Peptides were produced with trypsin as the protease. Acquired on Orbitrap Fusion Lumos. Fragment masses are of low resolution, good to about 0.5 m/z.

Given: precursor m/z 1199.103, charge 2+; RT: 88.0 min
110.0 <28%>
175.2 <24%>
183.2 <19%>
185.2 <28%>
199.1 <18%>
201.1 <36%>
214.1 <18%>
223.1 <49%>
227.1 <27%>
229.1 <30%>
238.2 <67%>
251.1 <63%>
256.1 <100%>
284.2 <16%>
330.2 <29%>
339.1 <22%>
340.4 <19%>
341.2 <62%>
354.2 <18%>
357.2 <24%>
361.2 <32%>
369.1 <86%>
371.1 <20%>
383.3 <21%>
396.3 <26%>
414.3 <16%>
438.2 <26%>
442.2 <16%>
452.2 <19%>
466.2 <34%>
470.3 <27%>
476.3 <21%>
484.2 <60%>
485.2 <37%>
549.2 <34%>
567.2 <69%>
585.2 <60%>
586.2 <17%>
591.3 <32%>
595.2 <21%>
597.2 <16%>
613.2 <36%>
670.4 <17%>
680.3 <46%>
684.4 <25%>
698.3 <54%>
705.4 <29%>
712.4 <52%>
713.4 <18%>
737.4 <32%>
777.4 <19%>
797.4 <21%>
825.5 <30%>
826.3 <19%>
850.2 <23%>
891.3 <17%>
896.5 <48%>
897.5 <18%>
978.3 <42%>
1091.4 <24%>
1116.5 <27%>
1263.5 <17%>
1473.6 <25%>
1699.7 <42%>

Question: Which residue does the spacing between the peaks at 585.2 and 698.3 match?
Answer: A gap of 113.1 fits leucine or isoleucine (L/I), residue mass 113.1.

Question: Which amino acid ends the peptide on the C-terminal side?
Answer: Arginine, i.e. R.

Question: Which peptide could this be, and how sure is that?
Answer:
1. DITPSALPEPIATLSNGETEWR | 99%

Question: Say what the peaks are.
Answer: 567.2 = b6-H2O, 585.2 = b6, 698.3 = b7, 896.5 = a9, 680.3 = b7-H2O, 978.3 = y8, 1699.7 = y15, 201.1 = a2, 361.2 = y2, 737.4 = y13++, 591.3 = y4, 229.1 = b2, 330.2 = b3, 1116.5 = b11-H2O, 1473.6 = y13, 175.2 = y1, 1091.4 = y9, 850.2 = y15++, 777.4 = y6 or b8-H2O, 586.2 = b6 iso1, 1263.5 = y11, 670.4 = a7, 891.3 = y7

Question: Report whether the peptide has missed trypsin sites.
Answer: None present.

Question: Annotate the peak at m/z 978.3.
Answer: m/z 978.3 is identified as y8, representing the last 8 residues (SNGETEWR), charge 1+.

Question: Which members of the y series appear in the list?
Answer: y1, y2, y4, y7, y8, y9, y11, y13 and y15.

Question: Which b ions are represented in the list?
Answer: b2, b3, b6 and b7.